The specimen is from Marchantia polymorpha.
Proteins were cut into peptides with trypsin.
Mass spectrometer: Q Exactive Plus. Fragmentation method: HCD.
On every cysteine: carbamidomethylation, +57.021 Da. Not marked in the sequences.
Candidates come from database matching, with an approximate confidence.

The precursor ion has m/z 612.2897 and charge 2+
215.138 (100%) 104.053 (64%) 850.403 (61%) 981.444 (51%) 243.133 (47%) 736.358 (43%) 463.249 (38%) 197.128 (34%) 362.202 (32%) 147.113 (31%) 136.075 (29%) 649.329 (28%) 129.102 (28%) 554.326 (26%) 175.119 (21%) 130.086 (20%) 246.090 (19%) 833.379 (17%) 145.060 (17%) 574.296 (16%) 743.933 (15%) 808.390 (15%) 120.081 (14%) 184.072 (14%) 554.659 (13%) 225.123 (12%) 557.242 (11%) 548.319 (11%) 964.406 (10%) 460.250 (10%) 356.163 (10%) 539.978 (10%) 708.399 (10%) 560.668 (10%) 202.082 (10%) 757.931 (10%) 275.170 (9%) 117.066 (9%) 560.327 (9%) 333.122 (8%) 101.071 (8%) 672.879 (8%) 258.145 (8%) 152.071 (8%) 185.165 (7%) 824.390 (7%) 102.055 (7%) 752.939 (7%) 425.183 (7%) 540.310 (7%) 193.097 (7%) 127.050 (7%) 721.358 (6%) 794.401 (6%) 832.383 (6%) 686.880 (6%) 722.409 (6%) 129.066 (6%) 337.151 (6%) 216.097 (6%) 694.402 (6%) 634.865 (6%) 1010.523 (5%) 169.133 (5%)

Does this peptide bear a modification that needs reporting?
No modifications to list.

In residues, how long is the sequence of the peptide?
It contains 10 residues.

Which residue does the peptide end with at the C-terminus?
Residue: lysine (K).

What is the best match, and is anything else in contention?
ELMNSWTSQK
Est. probability: 99%

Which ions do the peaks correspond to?
215.138 -> a(2); 104.053 -> imm M; 850.403 -> y(7); 981.444 -> y(8); 243.133 -> b(2); 736.358 -> y(6); 463.249 -> y(4); 362.202 -> y(3); 147.113 -> y(1); 649.329 -> y(5); 129.102 -> y(1)-H2O; 130.086 -> y(1)-NH3; 246.090 -> int. MN; 833.379 -> y(7)-NH3; 184.072 -> int. NS-H2O; 225.123 -> b(2)-H2O; 557.242 -> b(5)-H2O; 356.163 -> b(3)-H2O; 202.082 -> int. NS; 275.170 -> y(2); 333.122 -> int. MNS; 101.071 -> imm Q; 258.145 -> y(2)-NH3; 102.055 -> a(1); 832.383 -> y(7)-H2O; 216.097 -> int. SQ

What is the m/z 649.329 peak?
m/z 649.329, ion y(5), the last 5 residues (WTSQK), charge 1+.